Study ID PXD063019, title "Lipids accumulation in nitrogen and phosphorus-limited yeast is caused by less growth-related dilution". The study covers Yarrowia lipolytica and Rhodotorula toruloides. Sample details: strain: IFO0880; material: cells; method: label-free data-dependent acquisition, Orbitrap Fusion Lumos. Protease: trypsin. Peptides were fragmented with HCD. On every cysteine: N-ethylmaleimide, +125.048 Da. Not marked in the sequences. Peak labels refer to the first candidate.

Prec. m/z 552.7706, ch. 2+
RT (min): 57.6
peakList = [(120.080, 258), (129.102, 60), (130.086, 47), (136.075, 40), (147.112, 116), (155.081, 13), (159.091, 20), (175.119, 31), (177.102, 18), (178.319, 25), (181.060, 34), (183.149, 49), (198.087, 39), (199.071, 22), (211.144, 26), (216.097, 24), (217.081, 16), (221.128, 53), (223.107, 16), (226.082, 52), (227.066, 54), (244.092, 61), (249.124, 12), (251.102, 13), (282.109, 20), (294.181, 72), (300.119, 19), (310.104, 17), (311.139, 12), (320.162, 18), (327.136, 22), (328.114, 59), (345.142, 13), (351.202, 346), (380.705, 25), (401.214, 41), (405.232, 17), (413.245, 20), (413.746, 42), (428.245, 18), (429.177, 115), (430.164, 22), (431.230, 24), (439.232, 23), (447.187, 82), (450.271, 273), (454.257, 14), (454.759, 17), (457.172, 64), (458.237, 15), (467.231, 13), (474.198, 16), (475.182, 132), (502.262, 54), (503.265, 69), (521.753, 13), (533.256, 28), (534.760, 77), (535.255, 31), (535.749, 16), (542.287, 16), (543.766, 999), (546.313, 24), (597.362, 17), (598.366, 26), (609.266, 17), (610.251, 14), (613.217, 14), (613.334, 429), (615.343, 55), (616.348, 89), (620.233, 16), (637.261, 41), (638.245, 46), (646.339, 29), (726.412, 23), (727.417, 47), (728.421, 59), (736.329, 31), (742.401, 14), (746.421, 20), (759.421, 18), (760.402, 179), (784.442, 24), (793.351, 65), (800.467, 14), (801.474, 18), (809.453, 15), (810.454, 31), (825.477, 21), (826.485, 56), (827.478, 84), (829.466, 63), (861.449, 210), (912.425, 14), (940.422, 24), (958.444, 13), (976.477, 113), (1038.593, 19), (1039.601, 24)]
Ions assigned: 147.112 (y1+), 294.181 (y2+), 351.202 (y3+), 450.271 (y4+), 613.334 (y5+), 760.402 (y6+), 380.705 (y6++), 861.449 (y7+), 431.230 (y7++), 976.477 (y8+), 244.092 (b2+), 345.142 (b3+), 129.102 (y1-H2O+), 130.086 (y1-NH3+), 226.082 (b2-H2O+), 227.066 (b2-NH3+), 328.114 (b3-NH3+), 474.198 (b4-H2O+), 475.182 (b4-NH3+), 637.261 (b5-H2O+), 638.245 (b5-NH3+), 736.329 (b6-H2O+), 793.351 (b7-H2O+), 940.422 (b8-H2O+), 216.097 (a2+), 543.766 (p-H2O++), 199.071 (internal DT-H2O), 217.081 (internal DT), 221.128 (internal TF-CO), 249.124 (internal TF), 311.139 (internal FY), 320.162 (internal YVG), 467.231 (internal FYVG), 120.080 (Imm-F), 136.075 (Imm-Y)
Interpretation: QDTFYVGFK, secure
Mods: none | Chemical formula: C53H73N11O15 | Bonds covered: 8 of 8 | Measured neutral mass: 1103.527 Da
Further peaks fit a co-eluting peptide: LREVVETPLLTPER, charge 3, m/z 551.32; its peaks: 175.119 (y1+), 401.214 (y3+), 502.262 (y4+), 615.343 (y5+), 726.412 (b6+), 825.477 (y7+)